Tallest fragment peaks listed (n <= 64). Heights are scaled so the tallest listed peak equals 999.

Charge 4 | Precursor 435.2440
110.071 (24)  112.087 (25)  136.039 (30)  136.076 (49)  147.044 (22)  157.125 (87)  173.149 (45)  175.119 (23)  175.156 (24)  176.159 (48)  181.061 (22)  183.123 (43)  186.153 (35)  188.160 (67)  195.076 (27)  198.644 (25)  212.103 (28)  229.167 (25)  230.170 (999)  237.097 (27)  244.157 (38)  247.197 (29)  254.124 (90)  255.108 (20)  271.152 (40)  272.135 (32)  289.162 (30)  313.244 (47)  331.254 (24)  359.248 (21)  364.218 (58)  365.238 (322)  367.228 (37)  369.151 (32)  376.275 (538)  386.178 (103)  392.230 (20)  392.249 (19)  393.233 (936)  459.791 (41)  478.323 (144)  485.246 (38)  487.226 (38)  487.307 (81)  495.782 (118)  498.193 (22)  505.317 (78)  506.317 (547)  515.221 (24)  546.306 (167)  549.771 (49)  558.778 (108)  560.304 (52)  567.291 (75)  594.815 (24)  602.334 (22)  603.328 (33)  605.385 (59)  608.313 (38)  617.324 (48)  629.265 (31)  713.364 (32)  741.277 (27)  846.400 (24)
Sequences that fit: {"(+229.16)-YLVNRDENEK(+229.16)": "confident"}
Modifications: a TMT 6/10/11-plex tag on the N-terminus and a TMT 6/10/11-plex tag on K10; Elemental formula: C70[13C]8H126N18[15N]2O24; Monoisotopic mass: 1736.9463 Da; Mass error: +0.3 ppm; Explained intensity: 76%; Source protein: p54 protein (p54, O49927); Location: 189-198; Organism: Pisum sativum; Measured neutral mass: 1736.947 Da
Fragment ions: 376.275 is y1 +K(+229.16) | 505.317 is y2 +E | 567.291 is y7++ | 393.233 is b1 +(+229.16)-Y | 506.317 is b2 +L | 605.385 is b3 +V | 495.782 is b6++ +NRD | 560.304 is b7++ +E | 617.324 is b8++ +N | 359.248 is y1-NH3 | 487.307 is y2-H2O | 244.157 is y2-H2O++ | 602.334 is y3-NH3 | 846.400 is y5-NH3 | 558.778 is y7-NH3++ | 608.313 is b8-H2O++ | 365.238 is a1 | 478.323 is a2 | 271.152 is int(NR) | 272.135 is int(RD) | 386.178 is int(NRD) | 485.246 is int(VNRD) | 515.221 is int(NRDE) | 112.087 is imm. R-NH3 | 136.076 is imm. Y | 230.170 is intact tag

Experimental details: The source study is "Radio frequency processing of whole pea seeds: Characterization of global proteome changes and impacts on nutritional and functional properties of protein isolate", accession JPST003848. The sample derives from Lathyrus oleraceus subsp. oleraceus. Recorded for this sample: material: seed protein isolate. Protein cleavage by trypsin. Precursors were fragmented using HCD; instrument: Q Exactive.